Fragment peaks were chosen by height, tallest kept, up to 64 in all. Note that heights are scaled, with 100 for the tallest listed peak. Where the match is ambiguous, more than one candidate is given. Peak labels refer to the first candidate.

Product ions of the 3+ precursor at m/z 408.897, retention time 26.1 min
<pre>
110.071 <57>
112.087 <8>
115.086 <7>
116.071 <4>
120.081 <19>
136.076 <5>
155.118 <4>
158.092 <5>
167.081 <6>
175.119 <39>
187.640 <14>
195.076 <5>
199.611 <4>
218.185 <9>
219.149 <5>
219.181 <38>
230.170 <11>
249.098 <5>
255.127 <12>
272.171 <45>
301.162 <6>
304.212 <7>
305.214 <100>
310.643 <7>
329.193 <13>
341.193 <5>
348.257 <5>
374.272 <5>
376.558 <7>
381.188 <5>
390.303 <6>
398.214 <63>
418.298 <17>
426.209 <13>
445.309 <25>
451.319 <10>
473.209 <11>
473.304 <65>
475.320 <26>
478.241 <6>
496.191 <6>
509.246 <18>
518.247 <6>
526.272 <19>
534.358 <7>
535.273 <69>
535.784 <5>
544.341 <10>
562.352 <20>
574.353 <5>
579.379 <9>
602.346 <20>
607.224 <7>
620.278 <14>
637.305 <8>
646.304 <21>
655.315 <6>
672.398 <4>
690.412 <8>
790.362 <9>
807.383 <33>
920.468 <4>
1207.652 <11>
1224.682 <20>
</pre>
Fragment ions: 175.119 [y1 +R]; 329.193 [y3 +PG]; 398.214 [y4 +S(-h2o)]; 199.611 [y4++]; 535.273 [y5 +H]; 807.383 [y8 +GSQ]; 418.298 [b1 +(tmtpro)-L]; 475.320 [b2 +G]; 562.352 [b3 +S]; 690.412 [b4 +Q]; 158.092 [y1-NH3]; 381.188 [y4-NH3]; 518.247 [y5-NH3]; 646.304 [y6-NH3]; 790.362 [y8-NH3]; 544.341 [b3-H2O]; 672.398 [b4-H2O]; 390.303 [a1]; 534.358 [a3]; 1224.682 [prec]; 167.081 [int(S(-h2o)P)]; 110.071 [imm H]; 112.087 [imm R-NH3]; 305.214 [intact tag]
ID: (tmtpro)-LGSQHS(-h2o)PGR
Certainty: strong, 90%
PTMs: a TMTpro tag on the N-terminus and dehydration on S6
Elemental formula: C46[13C]7H86N16[15N]2O15
Monoisotopic mass: 1223.6696 Da
Cleavages seen: 7 of 8
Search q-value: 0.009
Protein match: Abl interactor 1 (Abi1, Q9QZM5)
Protein positions: 215-223
Organism: Rattus norvegicus
Observed mass: 1223.669 Da

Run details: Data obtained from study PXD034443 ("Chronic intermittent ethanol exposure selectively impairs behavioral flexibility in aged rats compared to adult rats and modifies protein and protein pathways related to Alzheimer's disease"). The sample was sourced from Rattus norvegicus. The protease here was trypsin. The instrument in this experiment was Q Exactive HF.